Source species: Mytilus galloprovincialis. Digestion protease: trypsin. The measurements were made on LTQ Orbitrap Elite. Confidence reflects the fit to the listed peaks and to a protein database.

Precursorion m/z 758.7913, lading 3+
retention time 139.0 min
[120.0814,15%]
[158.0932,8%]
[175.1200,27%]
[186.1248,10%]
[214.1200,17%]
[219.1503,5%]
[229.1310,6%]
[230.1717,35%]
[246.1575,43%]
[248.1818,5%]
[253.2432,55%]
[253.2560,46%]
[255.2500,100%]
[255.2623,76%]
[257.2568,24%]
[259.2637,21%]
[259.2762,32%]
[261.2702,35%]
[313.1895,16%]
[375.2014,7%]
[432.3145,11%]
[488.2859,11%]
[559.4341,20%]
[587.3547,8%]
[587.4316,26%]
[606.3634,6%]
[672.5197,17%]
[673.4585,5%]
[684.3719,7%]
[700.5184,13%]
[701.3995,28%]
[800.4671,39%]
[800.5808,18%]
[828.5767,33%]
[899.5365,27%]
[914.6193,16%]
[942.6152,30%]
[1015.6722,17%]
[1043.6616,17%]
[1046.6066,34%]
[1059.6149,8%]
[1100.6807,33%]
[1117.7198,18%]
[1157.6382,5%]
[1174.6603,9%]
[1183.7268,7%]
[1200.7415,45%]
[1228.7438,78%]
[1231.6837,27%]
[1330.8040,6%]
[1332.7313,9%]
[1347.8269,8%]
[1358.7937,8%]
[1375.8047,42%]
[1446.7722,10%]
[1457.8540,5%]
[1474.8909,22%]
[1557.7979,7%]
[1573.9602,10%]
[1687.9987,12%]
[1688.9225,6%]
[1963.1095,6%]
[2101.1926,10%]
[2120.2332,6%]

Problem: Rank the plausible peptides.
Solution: (tmt)-K(tmt)LQNTGQFVVNVLEAR (very strong)

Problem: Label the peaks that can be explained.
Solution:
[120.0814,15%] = Imm-F
[158.0932,8%] = y1-NH3
[175.1200,27%] = y1
[186.1248,10%] = internal VN-CO
[214.1200,17%] = internal VN
[219.1503,5%] = ?
[229.1310,6%] = y2-NH3
[230.1717,35%] = whole tag
[246.1575,43%] = y2
[248.1818,5%] = ?
[253.2432,55%] = ?
[253.2560,46%] = ?
[255.2500,100%] = ?
[255.2623,76%] = ?
[257.2568,24%] = ?
[259.2637,21%] = ?
[259.2762,32%] = ?
[261.2702,35%] = ?
[313.1895,16%] = internal VVN
[375.2014,7%] = y3
[432.3145,11%] = ?
[488.2859,11%] = y4
[559.4341,20%] = a1
[587.3547,8%] = y5
[587.4316,26%] = b1
[606.3634,6%] = b7-NH3++
[672.5197,17%] = a2
[673.4585,5%] = ?
[684.3719,7%] = y6-NH3
[700.5184,13%] = b2
[701.3995,28%] = y6
[800.4671,39%] = y7
[800.5808,18%] = a3
[828.5767,33%] = b3
[899.5365,27%] = y8
[914.6193,16%] = a4
[942.6152,30%] = b4
[1015.6722,17%] = a5
[1043.6616,17%] = b5
[1046.6066,34%] = y9
[1059.6149,8%] = ?
[1100.6807,33%] = b6
[1117.7198,18%] = ?
[1157.6382,5%] = y10-NH3
[1174.6603,9%] = y10
[1183.7268,7%] = ?
[1200.7415,45%] = ?
[1228.7438,78%] = b7
[1231.6837,27%] = y11
[1330.8040,6%] = ?
[1332.7313,9%] = y12
[1347.8269,8%] = a8
[1358.7937,8%] = b8-NH3
[1375.8047,42%] = b8
[1446.7722,10%] = y13
[1457.8540,5%] = b9-NH3
[1474.8909,22%] = b9
[1557.7979,7%] = y14-NH3
[1573.9602,10%] = b10
[1687.9987,12%] = b11
[1688.9225,6%] = ?
[1963.1095,6%] = ?
[2101.1926,10%] = ?
[2120.2332,6%] = ?

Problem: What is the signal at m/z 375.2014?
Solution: m/z 375.2014 is assigned as y3, that is, the last 3 residues (EAR), charge 1+.

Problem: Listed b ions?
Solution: b1, b2, b3, b4, b5, b6, b7, b8, b9, b10 and b11.

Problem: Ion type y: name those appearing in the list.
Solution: y1, y2, y3, y4, y5, y6, y7, y8, y9, y10, y11, y12 and y13.